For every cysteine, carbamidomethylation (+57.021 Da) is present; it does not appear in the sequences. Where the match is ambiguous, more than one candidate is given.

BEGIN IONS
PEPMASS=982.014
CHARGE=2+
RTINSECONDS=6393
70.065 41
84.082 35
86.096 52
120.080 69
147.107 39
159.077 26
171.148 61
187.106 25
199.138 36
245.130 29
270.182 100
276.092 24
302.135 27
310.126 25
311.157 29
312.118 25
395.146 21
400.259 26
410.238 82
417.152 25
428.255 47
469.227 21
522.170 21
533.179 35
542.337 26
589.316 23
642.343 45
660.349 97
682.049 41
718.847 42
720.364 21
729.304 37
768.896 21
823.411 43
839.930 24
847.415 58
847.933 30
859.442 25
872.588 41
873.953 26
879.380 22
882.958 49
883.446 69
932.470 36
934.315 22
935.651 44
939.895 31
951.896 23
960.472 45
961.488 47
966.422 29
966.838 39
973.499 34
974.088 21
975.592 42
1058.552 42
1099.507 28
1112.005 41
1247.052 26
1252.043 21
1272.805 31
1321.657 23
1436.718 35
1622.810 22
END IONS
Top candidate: VVAASVDTFLHYAEEIAK
Estimated confidence: very strong, 99%
Also possible: none found
Modifications: none | Theoretical neutral mass: 1962.0098 Da | Bond coverage: 11 of 17 | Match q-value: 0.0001 | Measured neutral mass: 1962.013 Da | Order not fixed by the main ion series: T8-L10, E14-K18
Annotation: 589.316 (y5); 660.349 (y6); 823.411 (y7); 960.472 (y8); 1321.657 (y11); 1436.718 (y12); 718.847 (y12 2+); 1622.810 (y14); 847.415 (y15 2+); 882.958 (y16 2+); 932.470 (y17 2+); 270.182 (b3); 428.255 (b5); 642.343 (b7); 873.953 (y16-H2O 2+); 410.238 (b5-H2O); 171.148 (a2); 973.499 (precursor-NH3 2+); 159.077 (internal AS); 187.106 (internal SV); 302.135 (internal SVD); 84.082 (imm K-NH3); 86.096 (imm L/I); 120.080 (imm F)

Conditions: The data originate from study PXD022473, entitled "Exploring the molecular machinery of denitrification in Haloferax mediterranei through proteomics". Sample species: Haloferax mediterranei ATCC 33500. Recorded for this sample: strain: R-4 (ATCC 33500); material: membrane fraction (detergent micelles); genotype: wild type; treatment: anaerobic with 50 mM nitrate (denitrifying); time: 6 days anaerobic incubation; medium: 20% salt water with 0.5% yeast extract; extract: Triton X-100 solubilised membrane proteins; method: reversed-phase peptide LC, positive ESI QTOF, Auto MS/MS. Digestion: trypsin. MS2 fragmentation method: CID.